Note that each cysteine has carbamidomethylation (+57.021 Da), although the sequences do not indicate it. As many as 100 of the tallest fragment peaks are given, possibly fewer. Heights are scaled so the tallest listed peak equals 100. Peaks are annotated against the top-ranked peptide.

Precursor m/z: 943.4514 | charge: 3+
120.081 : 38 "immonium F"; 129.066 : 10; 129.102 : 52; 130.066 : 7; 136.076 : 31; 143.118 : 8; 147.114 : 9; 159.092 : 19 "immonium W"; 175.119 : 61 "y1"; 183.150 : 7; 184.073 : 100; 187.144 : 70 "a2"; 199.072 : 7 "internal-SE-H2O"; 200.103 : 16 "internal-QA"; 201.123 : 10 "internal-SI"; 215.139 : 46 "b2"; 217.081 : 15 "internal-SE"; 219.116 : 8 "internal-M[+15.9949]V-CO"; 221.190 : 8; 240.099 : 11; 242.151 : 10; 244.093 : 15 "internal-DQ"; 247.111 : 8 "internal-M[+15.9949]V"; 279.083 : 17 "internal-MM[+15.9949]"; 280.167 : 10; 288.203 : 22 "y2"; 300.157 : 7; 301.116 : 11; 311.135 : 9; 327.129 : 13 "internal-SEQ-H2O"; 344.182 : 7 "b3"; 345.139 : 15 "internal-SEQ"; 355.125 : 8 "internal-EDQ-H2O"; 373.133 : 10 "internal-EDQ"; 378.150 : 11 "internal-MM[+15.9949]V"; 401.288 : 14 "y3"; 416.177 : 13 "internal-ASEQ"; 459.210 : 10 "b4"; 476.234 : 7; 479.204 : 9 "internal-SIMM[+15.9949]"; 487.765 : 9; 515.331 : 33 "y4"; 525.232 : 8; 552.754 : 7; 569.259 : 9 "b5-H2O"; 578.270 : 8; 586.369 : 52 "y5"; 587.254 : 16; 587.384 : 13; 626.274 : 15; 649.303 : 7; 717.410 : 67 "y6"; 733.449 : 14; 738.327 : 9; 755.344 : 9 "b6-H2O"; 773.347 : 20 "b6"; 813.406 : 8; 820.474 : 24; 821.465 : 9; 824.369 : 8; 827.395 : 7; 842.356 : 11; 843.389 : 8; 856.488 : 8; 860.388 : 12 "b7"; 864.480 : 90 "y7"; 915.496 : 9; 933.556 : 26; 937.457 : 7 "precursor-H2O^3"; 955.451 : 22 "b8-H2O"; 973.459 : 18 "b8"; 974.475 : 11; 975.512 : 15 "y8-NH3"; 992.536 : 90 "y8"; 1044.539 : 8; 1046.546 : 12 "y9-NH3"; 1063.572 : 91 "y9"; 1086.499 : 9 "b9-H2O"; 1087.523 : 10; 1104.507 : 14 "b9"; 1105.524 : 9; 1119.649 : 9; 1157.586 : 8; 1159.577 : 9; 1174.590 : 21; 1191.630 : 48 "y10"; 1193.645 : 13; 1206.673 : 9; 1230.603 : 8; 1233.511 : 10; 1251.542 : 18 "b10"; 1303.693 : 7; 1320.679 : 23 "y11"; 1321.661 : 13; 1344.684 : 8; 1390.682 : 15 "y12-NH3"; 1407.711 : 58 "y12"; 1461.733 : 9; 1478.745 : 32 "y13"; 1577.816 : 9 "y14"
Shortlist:
1. TLEDQWSIMM[+15.9949]VASEQAQFMANLIR - confident, 99%
PTMs: oxidation on M10 | Organism: Dicentrarchus labrax | Neutral mass: 2827.332 Da

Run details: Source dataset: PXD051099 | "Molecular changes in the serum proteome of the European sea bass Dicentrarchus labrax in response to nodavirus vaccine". organism=Dicentrarchus labrax. Recorded for this sample: material: blood serum. Cleavage enzyme: trypsin. Instrument of acquisition: Orbitrap Exploris 480.